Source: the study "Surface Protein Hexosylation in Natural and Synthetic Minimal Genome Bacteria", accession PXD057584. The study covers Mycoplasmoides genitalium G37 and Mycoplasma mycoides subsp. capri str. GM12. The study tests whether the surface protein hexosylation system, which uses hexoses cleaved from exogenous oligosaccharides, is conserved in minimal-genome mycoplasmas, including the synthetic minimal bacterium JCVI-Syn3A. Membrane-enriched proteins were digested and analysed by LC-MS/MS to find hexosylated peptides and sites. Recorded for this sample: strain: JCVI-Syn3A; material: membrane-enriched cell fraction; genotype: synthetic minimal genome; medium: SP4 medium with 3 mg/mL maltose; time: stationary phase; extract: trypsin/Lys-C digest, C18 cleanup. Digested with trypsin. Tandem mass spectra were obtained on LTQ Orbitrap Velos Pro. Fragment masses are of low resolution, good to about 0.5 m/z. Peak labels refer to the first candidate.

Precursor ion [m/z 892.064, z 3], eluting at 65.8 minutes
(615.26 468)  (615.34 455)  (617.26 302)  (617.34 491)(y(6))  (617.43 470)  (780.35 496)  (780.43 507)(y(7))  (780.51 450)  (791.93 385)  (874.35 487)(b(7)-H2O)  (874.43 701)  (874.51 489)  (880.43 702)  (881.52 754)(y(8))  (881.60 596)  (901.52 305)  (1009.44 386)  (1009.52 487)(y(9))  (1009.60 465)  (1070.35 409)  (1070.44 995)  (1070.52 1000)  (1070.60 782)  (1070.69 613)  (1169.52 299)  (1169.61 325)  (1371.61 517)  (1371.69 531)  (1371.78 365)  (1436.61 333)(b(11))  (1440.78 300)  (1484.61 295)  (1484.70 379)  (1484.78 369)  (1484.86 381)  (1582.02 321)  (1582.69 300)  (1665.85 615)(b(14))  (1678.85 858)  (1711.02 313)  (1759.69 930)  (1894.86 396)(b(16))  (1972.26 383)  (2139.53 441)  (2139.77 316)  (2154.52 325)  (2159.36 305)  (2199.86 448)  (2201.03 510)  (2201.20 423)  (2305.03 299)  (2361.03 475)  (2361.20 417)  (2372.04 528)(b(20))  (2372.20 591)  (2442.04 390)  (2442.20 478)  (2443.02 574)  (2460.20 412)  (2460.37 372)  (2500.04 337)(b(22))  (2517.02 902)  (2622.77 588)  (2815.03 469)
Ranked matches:
- [Carbamidomethyl]-VDVC[Carbamidomethyl]SNC[Carbamidomethyl]HPFYTGAQTYTNVAGR (65%)
- VDVC[Carbamidomethyl]SNC[Carbamidomethyl]H[Carbamidomethyl]PFYTGAQTYTNVAGR (5%)
- something unlisted (30%)
Too few site-determining ions to place the modification firmly.